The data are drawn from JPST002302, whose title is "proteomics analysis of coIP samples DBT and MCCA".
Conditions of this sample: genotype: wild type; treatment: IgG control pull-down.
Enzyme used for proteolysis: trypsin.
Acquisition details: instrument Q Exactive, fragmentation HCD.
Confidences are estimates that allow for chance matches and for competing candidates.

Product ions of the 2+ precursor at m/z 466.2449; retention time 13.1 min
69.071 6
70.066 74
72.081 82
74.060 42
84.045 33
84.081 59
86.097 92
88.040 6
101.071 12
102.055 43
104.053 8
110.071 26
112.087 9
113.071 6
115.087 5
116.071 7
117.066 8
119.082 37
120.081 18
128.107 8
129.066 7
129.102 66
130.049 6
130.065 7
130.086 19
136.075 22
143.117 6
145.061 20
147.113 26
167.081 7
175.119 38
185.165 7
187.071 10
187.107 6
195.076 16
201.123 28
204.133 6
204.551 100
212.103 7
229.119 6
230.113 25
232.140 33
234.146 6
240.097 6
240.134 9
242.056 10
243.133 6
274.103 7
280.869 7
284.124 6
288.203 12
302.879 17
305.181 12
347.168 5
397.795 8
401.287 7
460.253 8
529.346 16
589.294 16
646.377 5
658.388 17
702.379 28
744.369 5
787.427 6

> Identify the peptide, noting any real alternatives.
SGEEQLLR 99%

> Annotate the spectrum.
imm E-H2O (84.045) | imm L/I (86.097) | imm Q (101.071) | imm E (102.055) | imm R-NH3 (112.087) | a2+ (117.066) | b2+ (145.061) | y1+ (175.119) | b3+ (274.103) | y2+ (288.203) | y3+ (401.287) | y4+ (529.346) | y5+ (658.388) | y6+ (787.427)

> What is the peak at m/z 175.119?
m/z 175.119 is due to y1+, that is, the last residue (R), charge 1+.